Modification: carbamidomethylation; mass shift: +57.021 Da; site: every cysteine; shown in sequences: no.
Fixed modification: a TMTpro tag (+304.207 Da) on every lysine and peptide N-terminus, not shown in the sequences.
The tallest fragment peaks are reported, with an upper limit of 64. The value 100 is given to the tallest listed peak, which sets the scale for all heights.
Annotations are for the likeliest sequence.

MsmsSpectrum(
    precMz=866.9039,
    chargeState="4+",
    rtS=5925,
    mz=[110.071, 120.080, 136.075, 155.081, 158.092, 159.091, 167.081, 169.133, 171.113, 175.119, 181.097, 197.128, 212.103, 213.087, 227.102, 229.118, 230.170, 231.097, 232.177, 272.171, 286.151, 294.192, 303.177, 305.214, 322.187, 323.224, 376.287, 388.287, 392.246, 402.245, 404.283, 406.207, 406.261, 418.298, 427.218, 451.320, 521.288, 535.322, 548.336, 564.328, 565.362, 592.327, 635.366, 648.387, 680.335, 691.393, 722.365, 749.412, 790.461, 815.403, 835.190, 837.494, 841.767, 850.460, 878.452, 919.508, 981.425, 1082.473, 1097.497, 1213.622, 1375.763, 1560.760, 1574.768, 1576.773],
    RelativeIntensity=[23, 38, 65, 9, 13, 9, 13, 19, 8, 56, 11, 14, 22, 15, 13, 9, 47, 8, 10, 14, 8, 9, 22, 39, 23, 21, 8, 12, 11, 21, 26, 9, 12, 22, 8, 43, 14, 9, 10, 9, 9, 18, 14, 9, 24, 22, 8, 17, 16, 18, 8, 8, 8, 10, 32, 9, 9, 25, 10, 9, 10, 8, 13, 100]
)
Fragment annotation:
imm Y: 136.075
y1: 175.119
tag ion: 305.214
imm F: 120.080
b6: 878.452
b1: 404.283
y9: 1082.473
y5: 680.335
y2: 303.177
y3: 402.245
b5: 749.412
b4: 635.366
y1-NH3: 158.092
b3: 548.336
a6: 850.460
y8: 981.425
y2-NH3: 286.151
a1: 376.287
Leading candidate: VSGSNEPNPVEEGFTEEYLTGEDYDVQR
Est. probability: 90%
Other contenders: -
Mods: only the fixed ones; Chemical formula: C143[13C]7H223N35[15N]2O57; Theoretical neutral mass: 3463.5864 Da; Precursor mass error: +0.0 ppm; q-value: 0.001

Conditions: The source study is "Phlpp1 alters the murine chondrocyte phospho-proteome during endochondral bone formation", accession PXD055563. Sampled organism(s): Mus musculus. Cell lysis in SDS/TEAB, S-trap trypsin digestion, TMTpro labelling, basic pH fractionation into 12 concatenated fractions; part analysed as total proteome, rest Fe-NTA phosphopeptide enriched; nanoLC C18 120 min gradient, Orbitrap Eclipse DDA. Cleavage enzyme: trypsin.